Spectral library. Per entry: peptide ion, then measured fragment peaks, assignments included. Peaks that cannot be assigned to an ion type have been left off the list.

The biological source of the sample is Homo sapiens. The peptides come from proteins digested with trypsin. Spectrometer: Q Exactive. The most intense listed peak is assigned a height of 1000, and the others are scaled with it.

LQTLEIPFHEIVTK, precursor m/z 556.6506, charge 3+
> 147.113:39 (y1+)
> 185.165:105 (int IV-CO)
> 187.144:133 (int TL-CO)
> 213.159:29 (int IV)
> 215.139:168 (int TL)
> 225.123:70 (b2-NH3+)
> 242.150:118 (b2+)
> 243.133:55 (int LE)
> 248.160:51 (y2+)
> 326.169:32 (b3-NH3+)
> 344.181:216 (int TLE)
> 511.229:54 (int PFHE)
> 589.357:30 (y5+)
> 624.313:87 (int PFHEI)
> 713.900:28 (y12++)
> 723.381:94 (int PFHEIV)
> 726.413:116 (y6+)
> 873.478:48 (y7+)
> 970.534:1000 (y8+)
> 1083.617:113 (y9+)
> 1212.660:113 (y10+)
> 1325.752:34 (y11+)
> 1537.824:44 (y13-NH3+)
Posterior probability: 0.99